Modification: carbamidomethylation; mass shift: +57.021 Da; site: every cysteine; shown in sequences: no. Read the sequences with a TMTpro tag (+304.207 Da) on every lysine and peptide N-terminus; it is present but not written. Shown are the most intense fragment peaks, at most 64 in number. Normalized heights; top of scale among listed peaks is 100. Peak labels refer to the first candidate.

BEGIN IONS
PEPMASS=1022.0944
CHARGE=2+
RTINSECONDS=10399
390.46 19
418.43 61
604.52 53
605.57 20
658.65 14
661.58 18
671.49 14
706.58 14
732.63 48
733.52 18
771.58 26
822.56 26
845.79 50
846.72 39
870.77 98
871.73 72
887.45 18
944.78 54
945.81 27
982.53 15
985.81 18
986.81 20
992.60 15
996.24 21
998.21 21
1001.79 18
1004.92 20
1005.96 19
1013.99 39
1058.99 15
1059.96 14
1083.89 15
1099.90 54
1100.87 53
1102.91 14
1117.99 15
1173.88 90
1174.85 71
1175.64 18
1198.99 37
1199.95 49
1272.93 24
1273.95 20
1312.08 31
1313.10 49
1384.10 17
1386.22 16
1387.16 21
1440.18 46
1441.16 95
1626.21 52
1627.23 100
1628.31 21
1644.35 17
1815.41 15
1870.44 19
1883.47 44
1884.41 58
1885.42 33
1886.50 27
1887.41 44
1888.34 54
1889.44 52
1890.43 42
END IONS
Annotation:
mz,ion
658.65,y5
771.58,y6
870.77,y7
985.81,y8
1099.90,y9
1198.99,y10
1312.08,y11
1440.18,y13
1626.21,y15
418.43,b1
604.52,b3
661.58,b4
732.63,b5
845.79,b6
944.78,b7
1058.99,b8
1173.88,b9
1272.93,b10
1386.22,b11
390.46,a1
605.57,b3+i
733.52,b5+i
945.81,b7+i
1174.85,b9+i
1273.95,b10+i
Proposed peptide: LGEGALVNDVLQELIR (high, 99%)
Modifications: only the fixed ones
Precursor error: +2.3 ppm
Share of listed intensity explained: 44%
Bond coverage: 10 of 15
Protein match: Probable ribonuclease ZC3H12D (ZC3H12D, A2A288)
Organism: Homo sapiens
Observed mass: 2042.174 Da
Order not shown by the fragments: G2-E3, Q12-R16

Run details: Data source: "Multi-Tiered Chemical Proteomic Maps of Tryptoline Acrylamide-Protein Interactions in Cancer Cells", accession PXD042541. The origin of the sample is Homo sapiens. Conditions of this sample: strain: Ramos; material: cells. Cleavage enzyme: trypsin. Fragmentation was carried out by CID. Low-resolution MS/MS; allow 0.5 m/z on fragment masses.